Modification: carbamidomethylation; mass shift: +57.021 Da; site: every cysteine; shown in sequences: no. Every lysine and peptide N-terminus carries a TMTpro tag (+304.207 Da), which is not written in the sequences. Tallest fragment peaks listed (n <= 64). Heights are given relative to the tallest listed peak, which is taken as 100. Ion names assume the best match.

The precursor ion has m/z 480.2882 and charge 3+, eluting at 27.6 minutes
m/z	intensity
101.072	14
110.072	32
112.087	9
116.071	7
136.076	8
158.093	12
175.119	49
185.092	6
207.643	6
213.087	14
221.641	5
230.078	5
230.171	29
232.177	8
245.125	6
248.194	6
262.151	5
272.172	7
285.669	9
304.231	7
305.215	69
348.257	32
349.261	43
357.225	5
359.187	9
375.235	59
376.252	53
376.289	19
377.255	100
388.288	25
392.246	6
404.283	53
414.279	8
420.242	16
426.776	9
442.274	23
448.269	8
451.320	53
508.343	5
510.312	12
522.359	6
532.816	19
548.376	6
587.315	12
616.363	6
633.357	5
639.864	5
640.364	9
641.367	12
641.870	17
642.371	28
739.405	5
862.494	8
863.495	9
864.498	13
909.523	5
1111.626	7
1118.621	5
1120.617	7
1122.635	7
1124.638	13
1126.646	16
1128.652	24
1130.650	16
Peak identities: y(1) = 175.119, y(2) = 262.151, y(3) = 375.235, y(5) = 587.315, y(6)++ = 510.312, b(1) = 420.242, b(2)++ = 426.776, b(4)++ = 532.816, y(1)-NH3 = 158.093, y(2)-NH3 = 245.125, y(3)-H2O = 357.225, a(1) = 392.246, imm. R-NH3 = 112.087, whole tag = 305.215
Top candidate: DKPDLSR
Confidence: 99%
Chemical formula: C50[13C]14H109N13[15N]4O19 | Error: -0.6 ppm | Share of listed intensity explained: 26% | Cleavages seen: 5 of 6 | Observed mass: 1437.843 Da

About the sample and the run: The sample was prepared from Arabidopsis thaliana. Experimental condition: material: seedlings; medium: MS solid medium. The peptides result from digestion with trypsin. The peptide ions were fragmented by HCD; the mass spectrometer was Q Exactive HF.